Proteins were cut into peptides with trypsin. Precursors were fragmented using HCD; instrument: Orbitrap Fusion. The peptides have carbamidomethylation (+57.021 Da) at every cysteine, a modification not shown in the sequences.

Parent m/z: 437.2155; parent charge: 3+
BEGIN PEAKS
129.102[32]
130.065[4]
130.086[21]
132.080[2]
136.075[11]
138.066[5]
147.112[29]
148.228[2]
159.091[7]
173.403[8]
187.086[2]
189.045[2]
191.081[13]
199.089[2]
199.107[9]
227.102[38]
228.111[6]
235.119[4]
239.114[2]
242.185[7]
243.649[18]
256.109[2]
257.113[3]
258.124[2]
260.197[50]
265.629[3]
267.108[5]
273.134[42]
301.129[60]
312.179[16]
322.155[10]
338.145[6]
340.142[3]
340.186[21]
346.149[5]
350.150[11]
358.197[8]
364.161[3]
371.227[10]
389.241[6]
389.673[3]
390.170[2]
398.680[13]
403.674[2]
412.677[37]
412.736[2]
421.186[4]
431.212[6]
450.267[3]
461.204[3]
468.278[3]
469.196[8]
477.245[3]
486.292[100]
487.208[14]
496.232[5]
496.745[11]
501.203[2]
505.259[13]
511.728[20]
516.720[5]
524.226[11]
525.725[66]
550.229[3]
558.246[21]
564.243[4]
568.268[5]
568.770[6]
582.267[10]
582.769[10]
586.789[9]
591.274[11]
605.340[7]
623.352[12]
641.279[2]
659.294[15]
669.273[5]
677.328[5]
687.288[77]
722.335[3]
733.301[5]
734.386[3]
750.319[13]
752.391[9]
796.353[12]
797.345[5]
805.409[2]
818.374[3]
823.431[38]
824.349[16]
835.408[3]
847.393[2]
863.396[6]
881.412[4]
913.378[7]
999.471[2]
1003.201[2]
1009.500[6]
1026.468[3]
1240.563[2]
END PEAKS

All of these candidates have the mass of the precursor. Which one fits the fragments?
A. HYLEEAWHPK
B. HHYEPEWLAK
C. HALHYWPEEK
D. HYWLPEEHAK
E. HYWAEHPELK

HYWAEHPELK, listed as E.

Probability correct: 0.99
Peak annotations:
y1-H2O	129.102
y1-NH3	130.086
imm Y	136.075
y1	147.112
imm W	159.091
PE-CO internal	199.107
PE internal	227.102
HP internal	235.119
EH-CO internal	239.114
y2-H2O	242.185
y4^2	243.649
WA internal	258.124
y2	260.197
EH internal	267.108
a2	273.134
b2	301.129
y5^2	312.179
YW-CO internal	322.155
AEH internal	338.145
PEL internal	340.186
EHP-H2O internal	346.149
YW internal	350.150
EHP internal	364.161
y3-H2O	371.227
y3	389.241
b6-H2O^2	403.674
b6^2	412.677
YWA internal	421.186
precursor-H2O^3	431.212
b7^2	461.204
y4-H2O	468.278
b3-H2O	469.196
HPEL internal	477.245
y4	486.292
b3	487.208
y8-NH3^2	496.745
y8^2	505.259
b8-H2O^2	516.720
WAEH internal	524.226
b8^2	525.725
YWAE internal	550.229
b4	558.246
b9^2	582.267
b9^2 isotope	582.769
y9^2	586.789
y5-H2O	605.340
y5	623.352
a5	659.294
b5-H2O	669.273
b5	687.288
y6-H2O	734.386
y6	752.391
a6	796.353
y7	823.431
b6	824.349